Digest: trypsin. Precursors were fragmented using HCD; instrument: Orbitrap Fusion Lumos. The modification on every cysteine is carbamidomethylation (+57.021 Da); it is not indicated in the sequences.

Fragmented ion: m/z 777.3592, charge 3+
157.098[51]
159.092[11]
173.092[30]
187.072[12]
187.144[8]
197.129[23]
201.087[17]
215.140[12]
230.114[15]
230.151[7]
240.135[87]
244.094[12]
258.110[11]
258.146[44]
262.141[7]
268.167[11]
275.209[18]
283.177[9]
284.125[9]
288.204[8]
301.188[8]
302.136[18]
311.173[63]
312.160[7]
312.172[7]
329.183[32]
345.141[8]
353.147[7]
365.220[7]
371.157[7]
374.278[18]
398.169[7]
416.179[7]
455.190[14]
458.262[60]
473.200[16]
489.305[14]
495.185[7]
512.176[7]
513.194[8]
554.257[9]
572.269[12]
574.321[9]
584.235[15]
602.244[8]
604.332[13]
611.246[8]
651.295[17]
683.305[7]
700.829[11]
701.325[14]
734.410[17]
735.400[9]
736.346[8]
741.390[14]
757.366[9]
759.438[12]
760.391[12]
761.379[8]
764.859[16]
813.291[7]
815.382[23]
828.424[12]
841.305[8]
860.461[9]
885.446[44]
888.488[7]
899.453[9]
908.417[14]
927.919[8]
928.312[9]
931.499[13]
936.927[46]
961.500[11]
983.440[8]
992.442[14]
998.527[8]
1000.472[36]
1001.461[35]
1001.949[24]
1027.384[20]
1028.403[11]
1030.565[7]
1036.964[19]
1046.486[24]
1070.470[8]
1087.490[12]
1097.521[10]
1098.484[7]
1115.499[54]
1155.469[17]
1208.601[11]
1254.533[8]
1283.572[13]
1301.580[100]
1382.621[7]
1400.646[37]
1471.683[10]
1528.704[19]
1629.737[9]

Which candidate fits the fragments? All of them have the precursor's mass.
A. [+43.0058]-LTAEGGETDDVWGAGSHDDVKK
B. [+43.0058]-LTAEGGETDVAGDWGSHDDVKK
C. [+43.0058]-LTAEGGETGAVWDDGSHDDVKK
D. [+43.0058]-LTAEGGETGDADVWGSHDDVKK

Best fit: C
Matched ions (b and y): 20 for A, 20 for B, 26 for C and 22 for D.

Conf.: 0.90
Annotation: y(11) 1301.580, b(2)-H2O 240.135, b(3)-H2O 311.173, y(10) 1115.499, b(1) 157.098, y(18)^2 936.927, y(8) 885.446, b(2) 258.146, y(12) 1400.646, y(9) 1000.472, b(3) 329.183, internal TA 173.092, y(15)^2 815.382, y(14) 1528.704, y(20)^2 1036.964, internal TAE 302.136, y(3) 374.278, y(2) 275.209, internal AE 201.087, y(11)^2 651.295, y(14)^2 764.859, internal TGA 230.114, y(12)^2 13C 701.325, y(4) 489.305, y(6) 741.390, y(17)^2 908.417, y(19)-H2O^2 992.442, y(5) 604.332, y(11)-H2O 1283.572, b(6) 572.269, y(21)^2 1087.490, internal EG 187.072, internal EGG 244.094, y(7) 828.424, y(12)^2 700.829, internal AEG 258.110, immonium W 159.092, y(13) 1471.683, internal TAE-H2O 284.125, b(6)-H2O 554.257, y(9)-NH3 983.440, y(18)-H2O^2 927.919, internal GGET 345.141, y(13)^2 736.346, a(3) 301.188, a(2) 230.151, b(7)-H2O 683.305